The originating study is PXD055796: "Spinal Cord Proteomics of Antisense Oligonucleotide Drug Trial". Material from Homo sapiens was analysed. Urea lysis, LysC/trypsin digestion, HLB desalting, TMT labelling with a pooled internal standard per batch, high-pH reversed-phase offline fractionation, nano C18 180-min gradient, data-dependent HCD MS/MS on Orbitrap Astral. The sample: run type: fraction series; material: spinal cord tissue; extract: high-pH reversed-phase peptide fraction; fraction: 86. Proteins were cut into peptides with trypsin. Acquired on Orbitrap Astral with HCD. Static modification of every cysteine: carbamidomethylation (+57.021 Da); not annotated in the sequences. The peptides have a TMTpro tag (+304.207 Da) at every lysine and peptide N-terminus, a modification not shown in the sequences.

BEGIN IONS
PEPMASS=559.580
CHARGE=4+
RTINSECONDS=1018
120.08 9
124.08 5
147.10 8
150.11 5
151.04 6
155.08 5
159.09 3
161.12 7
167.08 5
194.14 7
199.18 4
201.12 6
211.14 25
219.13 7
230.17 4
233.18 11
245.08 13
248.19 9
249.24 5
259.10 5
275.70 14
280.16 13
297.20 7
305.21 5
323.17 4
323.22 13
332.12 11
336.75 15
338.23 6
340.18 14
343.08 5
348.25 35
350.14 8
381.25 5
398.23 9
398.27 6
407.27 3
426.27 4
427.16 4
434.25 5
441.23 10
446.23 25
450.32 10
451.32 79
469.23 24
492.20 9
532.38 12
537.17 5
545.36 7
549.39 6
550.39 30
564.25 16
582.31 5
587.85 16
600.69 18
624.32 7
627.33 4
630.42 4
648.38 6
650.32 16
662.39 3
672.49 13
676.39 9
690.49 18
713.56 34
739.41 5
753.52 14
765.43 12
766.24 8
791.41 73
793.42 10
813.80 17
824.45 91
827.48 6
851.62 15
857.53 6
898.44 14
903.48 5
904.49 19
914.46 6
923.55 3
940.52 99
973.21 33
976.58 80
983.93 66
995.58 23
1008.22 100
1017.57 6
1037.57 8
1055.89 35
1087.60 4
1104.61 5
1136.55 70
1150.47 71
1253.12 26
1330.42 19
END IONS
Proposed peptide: ELEDLLSPLEELVK (90%)
Elemental formula: C89[13C]14H173N17[15N]4O32
Calculated monoisotopic mass: 2234.2907 Da
Intensity explained: 15%
Bond coverage: 7 of 13
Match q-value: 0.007
From protein: Nuclear pore glycoprotein p62 (NUP62, P37198)
Protein's organism: Homo sapiens
Neutral mass: 2234.291 Da
Peak assignments: 275.70 y2++, 305.21 cleaved tag, 451.32 y1, 550.39 y2, 648.38 a3, 676.39 b3, 791.41 b4, 904.49 b5, 1017.57 b6, 1104.61 b7